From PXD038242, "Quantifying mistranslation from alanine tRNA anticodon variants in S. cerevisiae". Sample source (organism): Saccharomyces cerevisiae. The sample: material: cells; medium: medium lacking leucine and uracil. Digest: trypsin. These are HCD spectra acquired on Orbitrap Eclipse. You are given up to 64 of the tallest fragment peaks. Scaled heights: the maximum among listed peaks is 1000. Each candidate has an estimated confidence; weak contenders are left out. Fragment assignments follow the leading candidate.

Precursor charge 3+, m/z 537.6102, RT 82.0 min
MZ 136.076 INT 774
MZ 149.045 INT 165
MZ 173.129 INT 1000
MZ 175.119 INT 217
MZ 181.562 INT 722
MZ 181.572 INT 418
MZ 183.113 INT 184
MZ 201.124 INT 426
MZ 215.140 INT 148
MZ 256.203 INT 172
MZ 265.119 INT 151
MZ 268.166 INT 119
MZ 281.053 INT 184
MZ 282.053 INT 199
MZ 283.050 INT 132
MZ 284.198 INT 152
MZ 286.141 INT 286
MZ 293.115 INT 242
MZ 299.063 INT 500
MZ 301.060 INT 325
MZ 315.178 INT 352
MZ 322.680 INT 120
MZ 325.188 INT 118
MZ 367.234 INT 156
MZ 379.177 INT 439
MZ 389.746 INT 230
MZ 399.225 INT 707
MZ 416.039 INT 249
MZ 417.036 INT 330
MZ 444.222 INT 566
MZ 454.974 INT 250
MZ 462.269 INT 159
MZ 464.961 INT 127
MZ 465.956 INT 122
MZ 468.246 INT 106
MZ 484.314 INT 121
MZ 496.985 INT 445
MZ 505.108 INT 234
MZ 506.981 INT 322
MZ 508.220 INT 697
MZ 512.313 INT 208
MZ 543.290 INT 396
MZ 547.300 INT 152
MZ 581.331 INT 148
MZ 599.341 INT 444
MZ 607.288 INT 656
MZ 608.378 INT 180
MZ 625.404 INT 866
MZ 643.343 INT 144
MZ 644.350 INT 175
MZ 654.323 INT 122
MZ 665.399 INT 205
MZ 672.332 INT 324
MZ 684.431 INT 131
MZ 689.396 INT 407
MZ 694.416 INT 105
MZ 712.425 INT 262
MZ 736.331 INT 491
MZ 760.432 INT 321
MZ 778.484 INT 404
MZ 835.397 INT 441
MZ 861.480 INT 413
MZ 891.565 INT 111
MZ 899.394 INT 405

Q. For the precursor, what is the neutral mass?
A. The expression (m/z − 1.00728) × 3 evaluates to 1609.809 Da.

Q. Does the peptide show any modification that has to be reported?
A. Yes, it is modified: acetylation on K5 and oxidation on M12.

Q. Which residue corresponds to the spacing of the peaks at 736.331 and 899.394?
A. The two peaks differ by 163.063; this matches tyrosine (Y), residue mass 163.063.

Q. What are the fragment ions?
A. a2 at 173.13 | imm. Y at 136.08 | int LDK[+42.0106] at 399.23 | y4 at 508.22 | y5 at 607.29 | y4-CH4SO at 444.22 | y6 at 736.33 | b5 at 599.34 | y7-CH4SO at 835.40 | y3 at 379.18 | b2 at 201.12 | y7 at 899.39 | y5-CH4SO at 543.29 | y3-CH4SO at 315.18 | y6-CH4SO at 672.33 | int VEG at 286.14 | b6 at 712.43 | y1 at 175.12 | int LLDK[+42.0106] at 512.31 | b2-H2O at 183.11 | b5-H2O at 581.33 | a6 at 684.43 | b6-H2O at 694.42

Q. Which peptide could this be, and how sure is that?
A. SLLDK[+42.0106]IYEVEGM[+15.9949]R, high

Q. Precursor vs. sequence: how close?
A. Theoretical m/z 537.6080; mass error +4.1 ppm.